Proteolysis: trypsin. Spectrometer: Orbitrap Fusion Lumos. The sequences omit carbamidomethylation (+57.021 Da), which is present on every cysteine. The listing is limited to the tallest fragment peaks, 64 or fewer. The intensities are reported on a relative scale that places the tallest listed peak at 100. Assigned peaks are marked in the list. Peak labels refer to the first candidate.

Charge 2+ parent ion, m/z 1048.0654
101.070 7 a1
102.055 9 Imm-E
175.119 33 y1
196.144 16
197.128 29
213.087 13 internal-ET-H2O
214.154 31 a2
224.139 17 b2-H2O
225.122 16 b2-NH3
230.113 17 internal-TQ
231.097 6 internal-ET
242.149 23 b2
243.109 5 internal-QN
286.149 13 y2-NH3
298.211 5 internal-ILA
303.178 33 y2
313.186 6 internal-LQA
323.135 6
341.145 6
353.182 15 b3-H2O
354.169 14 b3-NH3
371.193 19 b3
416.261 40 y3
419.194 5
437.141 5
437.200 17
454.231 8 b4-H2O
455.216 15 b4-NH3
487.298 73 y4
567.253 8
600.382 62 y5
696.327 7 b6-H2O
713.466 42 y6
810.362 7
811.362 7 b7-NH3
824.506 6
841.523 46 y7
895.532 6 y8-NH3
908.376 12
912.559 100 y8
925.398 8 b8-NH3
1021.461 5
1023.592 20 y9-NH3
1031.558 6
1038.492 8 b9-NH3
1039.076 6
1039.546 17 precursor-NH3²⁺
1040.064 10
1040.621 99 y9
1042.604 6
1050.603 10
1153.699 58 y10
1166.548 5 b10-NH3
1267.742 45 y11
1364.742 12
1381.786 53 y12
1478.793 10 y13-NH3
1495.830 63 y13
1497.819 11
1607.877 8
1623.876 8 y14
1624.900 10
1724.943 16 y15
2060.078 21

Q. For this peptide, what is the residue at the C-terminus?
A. Arginine, i.e. R.

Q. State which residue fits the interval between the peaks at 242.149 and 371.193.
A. Observed 129.044, residue mass 129.043, matched to glutamate (E).

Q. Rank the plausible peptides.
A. QLETQNNNLQAQILALQR
Conf.: high
Alternatives: n/a

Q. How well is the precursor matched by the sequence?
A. The deviation from the calculated m/z of 1048.0664 is -0.9 ppm.

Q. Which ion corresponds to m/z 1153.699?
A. m/z 1153.699, ion y10, the last 10 residues (LQAQILALQR), charge 1+.

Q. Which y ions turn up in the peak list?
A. y1, y2, y3, y4, y5, y6, y7, y8, y9, y10, y11, y12, y13, y14 and y15.

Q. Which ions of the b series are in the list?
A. b2 and b3.